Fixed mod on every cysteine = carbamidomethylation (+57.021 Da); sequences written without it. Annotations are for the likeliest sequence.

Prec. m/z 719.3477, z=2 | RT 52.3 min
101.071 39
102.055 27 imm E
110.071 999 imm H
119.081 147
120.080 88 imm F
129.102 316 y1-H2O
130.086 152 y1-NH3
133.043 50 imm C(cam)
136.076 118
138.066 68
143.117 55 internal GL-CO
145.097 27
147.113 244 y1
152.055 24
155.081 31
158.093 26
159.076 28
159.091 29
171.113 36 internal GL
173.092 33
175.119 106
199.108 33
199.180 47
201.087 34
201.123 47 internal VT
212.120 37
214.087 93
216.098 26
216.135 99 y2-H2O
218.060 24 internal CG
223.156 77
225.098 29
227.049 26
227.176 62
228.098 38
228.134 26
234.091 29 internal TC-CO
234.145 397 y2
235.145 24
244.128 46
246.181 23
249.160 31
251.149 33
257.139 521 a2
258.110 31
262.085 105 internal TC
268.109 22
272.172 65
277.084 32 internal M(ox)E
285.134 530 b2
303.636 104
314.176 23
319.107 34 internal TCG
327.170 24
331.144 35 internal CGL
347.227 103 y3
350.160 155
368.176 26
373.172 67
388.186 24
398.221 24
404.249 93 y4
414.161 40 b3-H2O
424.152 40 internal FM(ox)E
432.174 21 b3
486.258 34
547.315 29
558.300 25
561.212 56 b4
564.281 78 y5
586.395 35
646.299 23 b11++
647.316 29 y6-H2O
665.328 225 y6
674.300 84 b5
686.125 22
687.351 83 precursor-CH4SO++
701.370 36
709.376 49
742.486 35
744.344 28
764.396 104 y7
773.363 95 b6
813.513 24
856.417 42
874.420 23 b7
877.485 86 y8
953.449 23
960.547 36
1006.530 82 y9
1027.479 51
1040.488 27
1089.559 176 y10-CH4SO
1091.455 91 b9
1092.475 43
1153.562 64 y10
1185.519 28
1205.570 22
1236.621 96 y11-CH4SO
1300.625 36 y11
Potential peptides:
1. HFM(ox)ELVTCGLSK (very high)
Precursor error: +1.1 ppm
Cleavages seen: 11 of 11
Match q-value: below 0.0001
Protein's organism: Homo sapiens
Observed mass: 1436.681 Da
Residues the ladder does not order: none

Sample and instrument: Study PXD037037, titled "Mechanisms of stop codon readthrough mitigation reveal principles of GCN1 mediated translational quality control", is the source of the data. Species in the dataset: Caenorhabditis elegans and Homo sapiens. For digestion, trypsin was used. Note that the data were acquired on Q Exactive HF with HCD fragmentation.